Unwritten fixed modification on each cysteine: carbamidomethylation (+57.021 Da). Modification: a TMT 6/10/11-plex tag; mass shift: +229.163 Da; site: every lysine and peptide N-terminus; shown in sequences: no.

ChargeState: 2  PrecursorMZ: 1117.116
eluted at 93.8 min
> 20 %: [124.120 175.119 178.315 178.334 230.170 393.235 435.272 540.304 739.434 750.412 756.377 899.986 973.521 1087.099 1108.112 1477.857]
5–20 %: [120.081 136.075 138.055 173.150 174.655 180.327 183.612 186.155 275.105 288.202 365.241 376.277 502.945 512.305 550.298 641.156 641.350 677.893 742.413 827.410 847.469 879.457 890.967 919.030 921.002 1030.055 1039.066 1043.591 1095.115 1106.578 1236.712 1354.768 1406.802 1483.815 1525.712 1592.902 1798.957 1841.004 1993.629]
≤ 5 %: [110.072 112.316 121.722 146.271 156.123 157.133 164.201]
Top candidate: YFTDAGLKELSDFLR (high)
Modified residues: only the fixed ones | Matched intensity: 73% | Backbone bonds with an ion: 12 of 14 | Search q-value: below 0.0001 | Source protein: eIF5-mimic protein 1 (BZW2, Q9Y6E2) | Position in protein: 233-247 | Species: Homo sapiens
Ion assignments:
175.119,y1
288.202,y2
435.272,y3
550.298,y4
750.412,y6
879.457,y7
1236.712,y8
1406.802,y10
1477.857,y11
739.434,y11 2+
1592.902,y12
847.469,y13 2+
1841.004,y14
921.002,y14 2+
393.235,b1
540.304,b2
641.350,b3
756.377,b4
827.410,b5
1354.768,b8
677.893,b8 2+
1483.815,b9
742.413,b9 2+
1798.957,b12
899.986,b12 2+
973.521,b13 2+
1030.055,b14 2+
890.967,b12-H2O 2+
365.241,a1
512.305,a2
1108.112,prec-H2O 2+
120.081,F immonium
136.075,Y immonium
230.170,cleaved tag

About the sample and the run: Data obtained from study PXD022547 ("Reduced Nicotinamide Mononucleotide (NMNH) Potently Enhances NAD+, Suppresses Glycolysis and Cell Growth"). The sample material stems from Homo sapiens. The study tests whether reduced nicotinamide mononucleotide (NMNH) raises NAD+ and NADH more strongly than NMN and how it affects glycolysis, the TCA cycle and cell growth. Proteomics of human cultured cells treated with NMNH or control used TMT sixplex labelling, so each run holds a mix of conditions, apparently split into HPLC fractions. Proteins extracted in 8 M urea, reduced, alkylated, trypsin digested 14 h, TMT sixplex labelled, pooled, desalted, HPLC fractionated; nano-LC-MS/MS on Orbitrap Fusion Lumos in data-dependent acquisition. Proteolysis: trypsin. Recorded with HCD fragmentation (instrument: Orbitrap Fusion Lumos).